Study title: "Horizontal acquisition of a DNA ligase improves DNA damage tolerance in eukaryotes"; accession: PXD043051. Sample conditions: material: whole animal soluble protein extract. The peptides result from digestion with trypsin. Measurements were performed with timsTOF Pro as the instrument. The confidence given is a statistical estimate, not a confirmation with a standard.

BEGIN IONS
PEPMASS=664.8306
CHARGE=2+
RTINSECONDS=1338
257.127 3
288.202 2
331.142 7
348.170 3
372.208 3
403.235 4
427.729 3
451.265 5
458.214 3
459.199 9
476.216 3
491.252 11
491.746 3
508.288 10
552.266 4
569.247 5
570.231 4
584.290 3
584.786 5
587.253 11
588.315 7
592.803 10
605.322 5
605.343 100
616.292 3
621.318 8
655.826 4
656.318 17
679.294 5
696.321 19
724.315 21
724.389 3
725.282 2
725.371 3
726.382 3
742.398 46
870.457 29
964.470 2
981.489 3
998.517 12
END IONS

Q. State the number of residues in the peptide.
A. 11 residues.

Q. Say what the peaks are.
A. 288.202 [y2] | 451.265 [y3] | 508.288 [y4] | 605.343 [y5] | 742.398 [y6] | 870.457 [y7] | 998.517 [y8] | 592.803 [y9++] | 621.318 [y10++] | 331.142 [b3] | 459.199 [b4] | 587.253 [b5] | 724.315 [b6] | 588.315 [y5-NH3] | 725.371 [y6-NH3] | 981.489 [y8-NH3] | 584.290 [y9-NH3++] | 569.247 [b5-H2O] | 570.231 [b5-NH3] | 696.321 [a6] | 655.826 [prec-H2O++] | 656.318 [prec-NH3++] | 257.127 [internal-QQ]

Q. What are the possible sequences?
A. SGWQQHPGYLR
Confidence: 0.99

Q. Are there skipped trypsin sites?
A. Count: 0.